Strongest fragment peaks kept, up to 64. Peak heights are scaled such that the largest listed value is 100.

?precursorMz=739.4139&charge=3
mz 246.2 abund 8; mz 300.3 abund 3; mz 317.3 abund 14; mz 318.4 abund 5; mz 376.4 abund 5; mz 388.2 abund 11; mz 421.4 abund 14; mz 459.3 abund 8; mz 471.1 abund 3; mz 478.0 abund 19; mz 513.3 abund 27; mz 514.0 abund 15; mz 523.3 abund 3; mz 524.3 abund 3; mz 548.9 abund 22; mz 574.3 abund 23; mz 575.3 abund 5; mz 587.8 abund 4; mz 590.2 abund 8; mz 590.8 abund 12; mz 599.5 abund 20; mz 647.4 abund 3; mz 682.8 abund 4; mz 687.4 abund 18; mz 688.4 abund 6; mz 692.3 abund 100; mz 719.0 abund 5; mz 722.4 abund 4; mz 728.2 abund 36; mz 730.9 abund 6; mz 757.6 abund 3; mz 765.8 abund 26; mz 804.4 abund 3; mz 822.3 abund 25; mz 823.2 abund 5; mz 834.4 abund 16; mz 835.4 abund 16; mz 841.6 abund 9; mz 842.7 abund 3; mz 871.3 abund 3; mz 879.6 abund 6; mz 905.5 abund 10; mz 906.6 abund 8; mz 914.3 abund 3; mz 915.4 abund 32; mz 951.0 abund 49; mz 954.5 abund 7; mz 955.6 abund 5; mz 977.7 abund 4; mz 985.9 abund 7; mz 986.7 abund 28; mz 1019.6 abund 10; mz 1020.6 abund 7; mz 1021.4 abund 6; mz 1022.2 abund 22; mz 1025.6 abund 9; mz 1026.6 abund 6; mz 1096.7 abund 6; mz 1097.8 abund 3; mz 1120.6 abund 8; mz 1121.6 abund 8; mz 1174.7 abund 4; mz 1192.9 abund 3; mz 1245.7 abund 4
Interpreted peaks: y2 = 246.2, y3 = 317.3, y4 = 388.2, y5 = 459.3, y6 = 574.3, y7 = 687.4, y8 = 834.4, y9 = 905.5, y10 = 1019.6, y11 = 1120.6, b7 = 841.6, b7^2 = 421.4, b8 = 954.5, b8^2 = 478.0, b9 = 1025.6, b9^2 = 513.3, b10 = 1096.7, b10^2 = 548.9, b11^2 = 599.5, b13^2 = 692.3, b14^2 = 765.8, b15^2 = 822.3, b16^2 = 879.6, b17^2 = 915.4, b18^2 = 951.0, b19^2 = 985.9, b12-H2O^2 = 647.4, b13-H2O^2 = 682.8, b11-H2O^2 or b11-NH3^2 = 590.8, y6 isotope = 575.3, b7 isotope = 842.7, b8 isotope = 955.6, y10 isotope = 1020.6, b9 isotope = 1026.6, b10 isotope = 1097.8
Sequence: (tmt)-AAVGAELLAATNAFLDAAAAR (confidence 99%)
PTMs: a TMT 6/10/11-plex tag on the N-terminus
Formula: C95[13C]4H163N26[15N]O30
Monoisotopic mass: 2215.2164 Da
Matched intensity: 71%
Bonds covered: 13 of 20

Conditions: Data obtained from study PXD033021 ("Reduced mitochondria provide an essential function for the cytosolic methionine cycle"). This sample is of Paratrimastix pyriformis origin. Experimental condition: material: cells; tmt channels: differential centrifugation subcellular fractions (LOPIT). Digestion: trypsin. MS2 spectra: CID, acquired on Orbitrap Fusion. Low-resolution MS/MS; allow 0.5 m/z on fragment masses.